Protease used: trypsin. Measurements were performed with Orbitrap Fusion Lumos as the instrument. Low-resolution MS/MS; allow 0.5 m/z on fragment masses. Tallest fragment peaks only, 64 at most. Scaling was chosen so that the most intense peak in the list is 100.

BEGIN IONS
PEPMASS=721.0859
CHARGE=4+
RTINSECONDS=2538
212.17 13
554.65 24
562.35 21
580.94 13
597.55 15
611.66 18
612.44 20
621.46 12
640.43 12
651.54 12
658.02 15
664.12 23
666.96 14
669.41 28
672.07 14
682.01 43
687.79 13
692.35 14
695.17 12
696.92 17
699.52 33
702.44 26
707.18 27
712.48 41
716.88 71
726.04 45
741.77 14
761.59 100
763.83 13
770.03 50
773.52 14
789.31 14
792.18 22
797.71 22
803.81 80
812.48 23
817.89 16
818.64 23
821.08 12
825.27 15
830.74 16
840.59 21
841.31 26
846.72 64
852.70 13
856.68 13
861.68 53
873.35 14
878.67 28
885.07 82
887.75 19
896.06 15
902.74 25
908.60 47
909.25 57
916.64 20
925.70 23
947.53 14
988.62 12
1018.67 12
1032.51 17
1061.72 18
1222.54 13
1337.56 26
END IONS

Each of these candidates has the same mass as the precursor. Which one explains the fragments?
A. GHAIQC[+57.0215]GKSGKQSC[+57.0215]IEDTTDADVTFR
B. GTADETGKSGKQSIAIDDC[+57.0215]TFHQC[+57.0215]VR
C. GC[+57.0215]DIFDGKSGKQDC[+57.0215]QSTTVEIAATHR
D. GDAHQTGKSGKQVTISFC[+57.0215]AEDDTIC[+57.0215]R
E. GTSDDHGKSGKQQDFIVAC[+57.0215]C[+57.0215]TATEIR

(B)
Matched ions (b and y): 8 for A, 25 for B, 7 for C, 6 for D and 6 for E.

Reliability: very high
Ion assignments: 761.59 y12^2, 885.07 y23^3, 803.81 y21^3, 846.72 y6 or y22^3, 861.68 y14^2, 770.03 y20^3, 908.60 y24^3, 726.04 y11^2, 699.52 y5, 669.41 y10^2, 1337.56 y10, 925.70 y15^2, 562.35 y4, 1061.72 y18^2, 1032.51 b11, 817.89 y13^2, 830.74 b17^2, 947.53 y7, 672.07 b14-H2O^2, 852.70 y14-H2O^2, 1222.54 y9, 580.94 b12^2, 212.17 b3-H2O